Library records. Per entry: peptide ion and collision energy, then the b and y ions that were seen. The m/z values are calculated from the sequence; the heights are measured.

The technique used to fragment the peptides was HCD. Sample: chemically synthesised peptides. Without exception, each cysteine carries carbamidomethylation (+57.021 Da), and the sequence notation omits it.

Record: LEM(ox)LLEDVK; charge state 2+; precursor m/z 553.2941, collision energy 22
863.454|100 [y_7]
243.134|66 [b_2]
716.419|37 [y_6]
246.181|32 [y_2]
432.231|32 [y_7++]
603.335|29 [y_5]
390.169|27 [b_3]
496.752|23 [y_8++]
490.251|23 [y_4]
860.407|21 [b_7]
992.497|16 [y_8]
361.208|15 [y_3]
503.253|15 [b_4]
147.113|14 [y_1]
616.337|13 [b_5]
959.475|10 [b_8]
745.380|8 [b_6]

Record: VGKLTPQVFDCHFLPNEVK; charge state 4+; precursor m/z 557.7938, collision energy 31
586.320|100 [y_5]
703.332|91 [y_11++]
752.866|69 [y_12++]
499.324|62 [b_5]
724.435|51 [b_7]
572.284|50 [y_9++]
865.422|47 [y_14++]
246.181|47 [y_2]
699.404|46 [y_6]
846.472|41 [y_7]
147.113|37 [y_1]
629.798|33 [y_10++]
362.721|27 [b_7++]
710.366|21 [y_18+++]
285.192|17 [b_3]
492.269|16 [y_8++]
398.276|15 [b_4]
298.692|15 [b_6++]
577.284|13 [y_14+++]
983.531|12 [y_8]
596.377|12 [b_6]
915.946|10 [y_15++]
489.267|6 [y_4]
816.896|4 [y_13++]
157.097|4 [b_2]
1143.562|4 [y_9]
250.166|3 [b_5++]

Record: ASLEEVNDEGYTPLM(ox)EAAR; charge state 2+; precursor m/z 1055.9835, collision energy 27
803.408|100 [y_7]
904.456|56 [y_8]
1124.541|50 [y_10]
1482.653|42 [y_13]
530.246|31 [b_5]
1368.610|21 [y_12]
629.314|21 [b_6]
1253.583|20 [y_11]
401.203|17 [b_4]
1581.721|13 [y_14]
446.236|12 [y_4]
1067.519|12 [y_9]
317.193|12 [y_3]
593.271|12 [y_5]
246.156|11 [y_2]
175.119|9 [y_1]
858.384|7 [b_8]
987.427|7 [b_9]
1308.559|6 [b_12]
743.357|6 [b_7]
1710.764|5 [y_15]
1044.448|5 [b_10]
272.160|5 [b_3]
1207.511|5 [b_11]
1518.696|4 [b_14]
706.355|2 [y_6]
159.076|2 [b_2]
741.830|2 [y_13++]

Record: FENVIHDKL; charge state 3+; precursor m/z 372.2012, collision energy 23
484.264|100 [y_8++]
419.743|84 [y_7++]
512.283|78 [y_4]
625.367|66 [y_5]
132.102|42 [y_1]
277.118|35 [b_2]
375.224|24 [y_3]
391.161|20 [b_3]
724.435|19 [y_6]
362.721|16 [y_6++]
490.230|15 [b_4]
260.197|14 [y_2]
256.645|10 [y_4++]
313.187|9 [y_5++]
370.690|3 [b_6++]

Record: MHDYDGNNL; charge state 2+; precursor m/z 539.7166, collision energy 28
833.288|100 [b_7]
662.224|89 [b_5]
384.134|61 [b_3]
269.107|48 [b_2]
719.245|42 [b_6]
132.102|36 [y_1]
246.145|25 [y_2]

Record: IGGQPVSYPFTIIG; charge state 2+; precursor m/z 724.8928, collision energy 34
802.409|100 [b_8]
189.123|88 [y_2]
356.193|56 [b_4]
552.314|33 [b_6]
1046.531|22 [b_10]
171.113|21 [b_2]
647.376|21 [y_6]
1147.578|17 [b_11]
639.346|14 [b_7]
453.246|6 [b_5]

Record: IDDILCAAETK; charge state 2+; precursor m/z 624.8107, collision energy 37
344.145|100 [b_3]
147.113|90 [y_1]
792.392|61 [y_7]
679.308|57 [y_6]
229.118|51 [b_2]
448.240|46 [y_4]
248.160|40 [y_2]
519.277|26 [y_5]
1135.530|22 [y_10]
1020.503|21 [y_9]
457.229|13 [b_4]
905.476|13 [y_8]

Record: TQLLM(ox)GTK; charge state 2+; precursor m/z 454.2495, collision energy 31
678.385|100 [y_6]
230.114|75 [b_2]
565.301|42 [y_5]
452.217|20 [y_4]
147.113|15 [y_1]
305.182|14 [y_3]
343.198|9 [b_3]
806.444|5 [y_7]
248.160|3 [y_2]
403.726|2 [y_7++]

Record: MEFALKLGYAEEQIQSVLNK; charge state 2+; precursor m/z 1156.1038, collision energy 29
1478.749|100 [y_13]
833.459|91 [b_7]
479.196|87 [b_4]
592.280|58 [b_5]
374.240|57 [y_3]
1591.833|55 [y_14]
408.159|52 [b_3]
261.156|43 [y_2]
560.340|41 [y_5]
1258.664|35 [y_11]
688.399|32 [y_6]
261.090|27 [b_2]
890.480|27 [b_8]
860.467|27 [y_15++]
1421.727|23 [y_12]
1719.928|23 [y_15]
1187.627|22 [y_10]
1053.544|21 [b_9]
1058.584|19 [y_9]
473.308|19 [y_4]
720.375|17 [b_6]
755.866|16 [b_13++]
801.483|14 [y_7]
1623.809|14 [b_14]
1026.062|14 [y_18++]
917.009|13 [y_16++]
929.541|13 [y_8]
1124.581|12 [b_10]
1510.725|10 [b_13]
1382.666|10 [b_12]
1253.623|10 [b_11]
952.528|10 [y_17++]
1751.867|8 [b_15]
812.408|8 [b_14++]
147.113|8 [y_1]
876.437|7 [b_15++]
1833.012|6 [y_16]
691.837|5 [b_12++]
919.953|4 [b_16++]
796.420|3 [y_14++]

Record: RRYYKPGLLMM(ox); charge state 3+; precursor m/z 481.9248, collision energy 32
166.053|100 [y_1]
574.340|91 [b_9++]
639.861|53 [b_10++]
517.798|45 [b_8++]
297.094|23 [y_2]
461.256|10 [b_7++]